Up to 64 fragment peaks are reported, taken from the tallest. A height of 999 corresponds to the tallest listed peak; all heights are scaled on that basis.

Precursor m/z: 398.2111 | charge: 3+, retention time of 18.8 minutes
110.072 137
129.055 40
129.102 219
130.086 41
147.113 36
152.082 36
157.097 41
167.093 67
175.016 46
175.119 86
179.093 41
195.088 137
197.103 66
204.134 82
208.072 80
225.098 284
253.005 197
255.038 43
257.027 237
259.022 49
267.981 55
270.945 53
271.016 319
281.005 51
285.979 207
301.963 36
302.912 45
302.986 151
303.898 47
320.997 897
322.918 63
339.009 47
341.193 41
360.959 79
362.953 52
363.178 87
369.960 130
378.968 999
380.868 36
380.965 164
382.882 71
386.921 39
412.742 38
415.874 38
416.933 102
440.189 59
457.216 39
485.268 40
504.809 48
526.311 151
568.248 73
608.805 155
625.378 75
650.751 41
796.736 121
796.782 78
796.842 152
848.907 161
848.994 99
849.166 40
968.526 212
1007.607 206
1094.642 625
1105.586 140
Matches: {"SHGSAQVKGHGK": "99%"}
Modified residues: none | Explained intensity: 20% | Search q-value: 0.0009 | Protein match: Hemoglobin subunit alpha (HBA1, P69905) | Residues: 50-61 | Observed mass: 1191.611 Da | Order taken from the database: G3-S4, K8-G9
Annotated peaks:
110.072 137 imm. H
129.055 40 ?
129.102 219 y1-18
130.086 41 y1-17
147.113 36 y1
152.082 36 ?
157.097 41 ?
167.093 67 ?
175.016 46 ?
175.119 86 ?
179.093 41 ?
195.088 137 ?
197.103 66 a2
204.134 82 y2
208.072 80 ?
225.098 284 b2
253.005 197 ?
255.038 43 ?
257.027 237 ?
259.022 49 ?
267.981 55 ?
270.945 53 ?
271.016 319 ?
281.005 51 ?
285.979 207 ?
301.963 36 ?
302.912 45 ?
302.986 151 ?
303.898 47 ?
320.997 897 ?
322.918 63 ?
339.009 47 ?
341.193 41 y3
360.959 79 ?
362.953 52 ?
363.178 87 ?
369.960 130 ?
378.968 999 ?
380.868 36 ?
380.965 164 ?
382.882 71 ?
386.921 39 ?
412.742 38 y8(2+)
415.874 38 ?
416.933 102 ?
440.189 59 b5
457.216 39 ?
485.268 40 ?
504.809 48 ?
526.311 151 y5
568.248 73 b6
608.805 155 ?
625.378 75 y6
650.751 41 ?
796.736 121 ?
796.782 78 ?
796.842 152 ?
848.907 161 ?
848.994 99 ?
849.166 40 ?
968.526 212 y10
1007.607 206 ?
1094.642 625 ?
1105.586 140 y11

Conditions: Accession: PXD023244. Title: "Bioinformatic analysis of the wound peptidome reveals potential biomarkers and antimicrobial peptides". The sample was sourced from Homo sapiens. Sample details: material: wound fluid; method: Q Exactive HF-X, label free, data-dependent acquisition. Protease treatment was omitted before the peptides were measured.